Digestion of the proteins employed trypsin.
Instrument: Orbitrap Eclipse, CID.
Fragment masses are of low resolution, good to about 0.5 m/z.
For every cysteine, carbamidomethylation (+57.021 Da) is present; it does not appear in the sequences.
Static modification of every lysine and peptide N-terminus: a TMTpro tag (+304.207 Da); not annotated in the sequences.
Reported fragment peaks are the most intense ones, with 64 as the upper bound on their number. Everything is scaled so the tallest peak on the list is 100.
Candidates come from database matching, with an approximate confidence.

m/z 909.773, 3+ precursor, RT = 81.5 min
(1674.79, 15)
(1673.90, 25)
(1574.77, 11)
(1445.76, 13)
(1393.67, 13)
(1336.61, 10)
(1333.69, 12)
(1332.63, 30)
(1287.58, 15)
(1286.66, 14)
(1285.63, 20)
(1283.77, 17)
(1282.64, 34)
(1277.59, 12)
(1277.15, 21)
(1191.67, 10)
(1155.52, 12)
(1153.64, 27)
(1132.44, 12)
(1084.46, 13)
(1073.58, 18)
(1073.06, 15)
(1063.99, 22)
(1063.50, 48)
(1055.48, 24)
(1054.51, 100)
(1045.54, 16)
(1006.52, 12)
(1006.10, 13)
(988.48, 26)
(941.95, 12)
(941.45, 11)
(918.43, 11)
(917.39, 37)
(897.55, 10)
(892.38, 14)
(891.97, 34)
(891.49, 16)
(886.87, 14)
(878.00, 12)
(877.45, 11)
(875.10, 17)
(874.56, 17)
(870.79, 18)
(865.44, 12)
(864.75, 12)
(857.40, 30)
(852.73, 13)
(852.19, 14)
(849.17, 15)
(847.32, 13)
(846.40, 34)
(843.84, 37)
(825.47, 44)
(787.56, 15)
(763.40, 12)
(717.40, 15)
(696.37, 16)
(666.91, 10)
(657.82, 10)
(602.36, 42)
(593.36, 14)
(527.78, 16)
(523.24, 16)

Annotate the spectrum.
602.36 y(6), 717.40 y(7) +D, 846.40 y(8) +E, 917.39 y(9) +A, 1054.51 y(10) +H, 527.78 y(10)++, 1153.64 y(11) +V, 1282.64 y(12) +E, 1073.06 y(20)++, 696.37 b(3) +YDL, 825.47 b(4) +E, 988.48 b(5) +Y, 1045.54 b(6) +G, 1132.44 b(7) +S, 1332.63 b(9) +AE, 1445.76 b(10) +I, 1574.77 b(11) +E, 1673.90 b(12) +V, 941.95 b(14)++ +HA, 1006.10 b(15)++ +E, 1063.50 b(16)++ +D, 1155.52 b(18)++ +LA, 1277.15 b(21)++ +AGD, 847.32 y(8) isotope, 918.43 y(9) isotope, 1055.48 y(10) isotope, 1283.77 y(12) isotope, 1333.69 b(9) isotope, 1674.79 b(12) isotope

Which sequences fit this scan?
YDLEYGSAEIEVHAEDLAAGDR
Certainty: near certain, 99%
Alternative assignments: none found

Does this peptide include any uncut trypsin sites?
Count: 0.

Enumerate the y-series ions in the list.
y6, y7, y8, y9, y10, y11, y12 and y20.

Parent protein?
Adenine phosphoribosyltransferase (apt, A0A291Q492), residues 100 to 121.

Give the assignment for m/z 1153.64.
The ion y(11) accounts for m/z 1153.64: the last 11 residues (VHAEDLAAGDR), charge 1+.